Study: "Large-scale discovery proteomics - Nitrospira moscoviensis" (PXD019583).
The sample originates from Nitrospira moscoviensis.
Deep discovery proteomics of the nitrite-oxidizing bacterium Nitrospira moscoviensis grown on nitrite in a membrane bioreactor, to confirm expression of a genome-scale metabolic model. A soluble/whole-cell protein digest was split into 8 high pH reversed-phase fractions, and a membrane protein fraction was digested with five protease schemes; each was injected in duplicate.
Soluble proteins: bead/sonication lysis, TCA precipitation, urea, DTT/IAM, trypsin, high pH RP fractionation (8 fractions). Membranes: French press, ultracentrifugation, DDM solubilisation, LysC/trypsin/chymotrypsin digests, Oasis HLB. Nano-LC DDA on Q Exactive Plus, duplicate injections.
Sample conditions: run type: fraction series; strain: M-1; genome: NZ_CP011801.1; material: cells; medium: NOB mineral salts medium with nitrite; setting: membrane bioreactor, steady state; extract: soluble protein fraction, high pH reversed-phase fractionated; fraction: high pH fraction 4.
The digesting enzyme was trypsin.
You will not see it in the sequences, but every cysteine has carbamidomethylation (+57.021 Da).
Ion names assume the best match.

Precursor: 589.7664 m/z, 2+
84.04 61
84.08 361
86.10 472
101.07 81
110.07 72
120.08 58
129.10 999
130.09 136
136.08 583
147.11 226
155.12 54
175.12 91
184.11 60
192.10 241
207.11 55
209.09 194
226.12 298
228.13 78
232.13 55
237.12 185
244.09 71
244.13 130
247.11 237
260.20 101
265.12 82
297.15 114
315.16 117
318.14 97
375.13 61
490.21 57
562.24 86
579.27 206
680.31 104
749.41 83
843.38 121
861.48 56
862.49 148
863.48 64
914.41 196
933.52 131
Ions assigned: 120.08 -> immonium F; 136.08 -> immonium Y; 175.12 -> y1; 237.12 -> a2; 247.11 -> b2-H2O; 265.12 -> b2; 318.14 -> b3-H2O; 562.24 -> y4-NH3; 579.27 -> y4; 680.31 -> y5; 843.38 -> y6; 914.41 -> y7
Candidates:
1. YTAYTPCFR 0.99
Chemical formula: C54H75N13O15S
Theoretical neutral mass: 1177.5226 Da
Mass error: -3.7 ppm
Matched intensity: 31%
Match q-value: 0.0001
Order not fixed by the main ion series: Y1-T2, P6-F8